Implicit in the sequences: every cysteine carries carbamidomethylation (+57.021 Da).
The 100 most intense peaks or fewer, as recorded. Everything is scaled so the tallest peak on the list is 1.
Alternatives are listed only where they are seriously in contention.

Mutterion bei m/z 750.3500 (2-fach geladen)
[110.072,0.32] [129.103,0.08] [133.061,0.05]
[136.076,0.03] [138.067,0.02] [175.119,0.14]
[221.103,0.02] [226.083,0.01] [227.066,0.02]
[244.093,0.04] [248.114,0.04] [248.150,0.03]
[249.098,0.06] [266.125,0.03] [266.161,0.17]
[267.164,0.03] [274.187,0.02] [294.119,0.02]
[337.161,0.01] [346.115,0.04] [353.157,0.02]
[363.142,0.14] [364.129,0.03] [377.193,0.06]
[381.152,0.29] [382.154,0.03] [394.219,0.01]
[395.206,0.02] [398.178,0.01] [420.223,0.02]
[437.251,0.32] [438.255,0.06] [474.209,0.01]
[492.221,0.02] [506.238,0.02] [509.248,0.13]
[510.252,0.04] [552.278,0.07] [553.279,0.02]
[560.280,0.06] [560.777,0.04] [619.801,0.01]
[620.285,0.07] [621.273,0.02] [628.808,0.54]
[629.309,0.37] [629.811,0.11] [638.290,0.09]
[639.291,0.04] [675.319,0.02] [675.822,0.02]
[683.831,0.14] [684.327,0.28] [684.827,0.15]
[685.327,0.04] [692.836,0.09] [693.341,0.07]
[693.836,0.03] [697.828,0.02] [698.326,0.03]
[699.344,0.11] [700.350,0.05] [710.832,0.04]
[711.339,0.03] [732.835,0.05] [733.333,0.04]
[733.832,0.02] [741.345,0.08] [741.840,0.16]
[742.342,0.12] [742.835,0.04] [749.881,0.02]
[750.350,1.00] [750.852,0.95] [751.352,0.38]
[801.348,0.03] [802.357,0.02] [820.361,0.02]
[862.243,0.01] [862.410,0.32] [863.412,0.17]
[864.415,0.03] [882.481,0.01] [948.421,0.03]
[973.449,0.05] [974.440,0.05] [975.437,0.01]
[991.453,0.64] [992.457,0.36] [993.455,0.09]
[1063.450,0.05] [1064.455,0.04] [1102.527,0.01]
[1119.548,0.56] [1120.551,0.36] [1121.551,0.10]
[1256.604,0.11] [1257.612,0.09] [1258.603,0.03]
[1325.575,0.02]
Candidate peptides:
  N[+0.9840]QHKEYFDYVR 95%
Formula: C68H94N18O21
Monoisotopic mass: 1498.6841 Da
Neutral mass: 1498.685 Da
Stretches of unproven order: none
Matched peaks: 110.072 is H immonium | 136.076 is Y immonium | 175.119 is y1 | 226.083 is b2-H2O | 227.066 is b2-NH3 | 244.093 is b2 | 266.125 is internal QH | 266.161 is internal HK | 267.164 is internal HK isotope | 274.187 is y2 | 353.157 is a3 | 363.142 is b3-H2O | 364.129 is b3-NH3 | 377.193 is internal HKE-H2O | 381.152 is b3 | 382.154 is b3 isotope | 394.219 is internal QHK | 395.206 is internal HKE | 420.223 is y3-NH3 | 437.251 is y3 | 438.255 is y3 isotope | 492.221 is b4-NH3 | 509.248 is b4 | 510.252 is b4 isotope | 552.278 is y4 | 553.279 is y4 isotope | 560.280 is y8++ | 560.777 is y8++ isotope | 619.801 is y9-H2O++ | 620.285 is b5-H2O | 628.808 is y9++ | 629.309 is y9++ isotope | 629.811 is y9++ 2nd isotope | 638.290 is b5 | 639.291 is b5 isotope | 683.831 is y10-H2O++ | 684.327 is y10-NH3++ | 684.827 is y10-NH3++ isotope | 685.327 is y10-NH3++ 2nd isotope | 692.836 is y10++ | 693.341 is y10++ isotope | 693.836 is y10++ 2nd isotope | 699.344 is y5 | 700.350 is y5 isotope | 741.345 is precursor-H2O++ | 741.840 is precursor-NH3++ | 742.342 is precursor-NH3++ isotope | 750.350 is precursor++ | 750.852 is precursor++ isotope | 751.352 is precursor++ 2nd isotope | 801.348 is b6 | 802.357 is b6 isotope | 862.410 is y6 | 863.412 is y6 isotope | 864.415 is y6 2nd isotope | 948.421 is b7 | 973.449 is y7-H2O | 991.453 is y7 | 992.457 is y7 isotope | 993.455 is y7 2nd isotope | 1063.450 is b8 | 1064.455 is b8 isotope | 1102.527 is y8-NH3 | 1119.548 is y8 | 1120.551 is y8 isotope | 1121.551 is y8 2nd isotope | 1256.604 is y9 | 1257.612 is y9 isotope | 1325.575 is b10

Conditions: Material from Homo sapiens was analysed. Enzyme used for proteolysis: trypsin. The experiment used HCD for fragmentation.